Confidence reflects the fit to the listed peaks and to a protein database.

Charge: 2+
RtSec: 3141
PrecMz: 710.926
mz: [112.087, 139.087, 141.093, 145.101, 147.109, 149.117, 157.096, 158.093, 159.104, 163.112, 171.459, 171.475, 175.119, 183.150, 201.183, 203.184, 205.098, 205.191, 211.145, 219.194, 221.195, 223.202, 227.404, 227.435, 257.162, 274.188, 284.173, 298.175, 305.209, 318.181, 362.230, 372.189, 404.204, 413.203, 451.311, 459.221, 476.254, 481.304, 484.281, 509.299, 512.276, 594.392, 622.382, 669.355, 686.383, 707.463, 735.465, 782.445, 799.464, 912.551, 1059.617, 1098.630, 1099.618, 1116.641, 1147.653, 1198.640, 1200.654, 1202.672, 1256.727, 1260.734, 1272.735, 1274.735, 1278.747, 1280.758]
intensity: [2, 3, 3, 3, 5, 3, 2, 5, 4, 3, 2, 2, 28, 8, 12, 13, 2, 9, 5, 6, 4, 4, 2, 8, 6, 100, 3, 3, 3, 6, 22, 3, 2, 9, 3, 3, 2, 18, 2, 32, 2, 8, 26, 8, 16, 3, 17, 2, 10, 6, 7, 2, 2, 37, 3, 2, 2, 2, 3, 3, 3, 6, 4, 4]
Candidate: (itraq8)-GFILPISDVR
Estimated probability: 0.99
Molecular formula: C59[13C]7H109N16[15N]O17 | Theoretical neutral mass: 1419.8393 Da | Intensity explained: 65% | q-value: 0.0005 | Precursor neutral mass: 1419.837 Da
Marked peaks:
112.087  Imm-R-NH3
158.093  y(1)-NH3
175.119  y(1)
183.150  internal-LP-CO
211.145  internal-LP
257.162  y(2)-NH3
274.188  y(2)
298.175  internal-PIS
362.230  b(1)
372.189  y(3)-NH3
413.203  internal-PISD
459.221  y(4)-NH3
476.254  y(4)
481.304  a(2)
509.299  b(2)
594.392  a(3)
622.382  b(3)
669.355  y(6)-NH3
686.383  y(6)
735.465  b(4)
782.445  y(7)-NH3
799.464  y(7)
912.551  y(8)
1059.617  y(9)
1147.653  b(8)

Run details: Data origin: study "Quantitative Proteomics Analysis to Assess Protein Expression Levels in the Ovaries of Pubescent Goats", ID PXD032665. Species sampled: Capra hircus. Experimental condition: strain: Anhui white goat; material: ovary; itraq mix: prepubertal and pubertal ovaries. Proteins were subjected to digestion with trypsin. The data come from Q Exactive HF.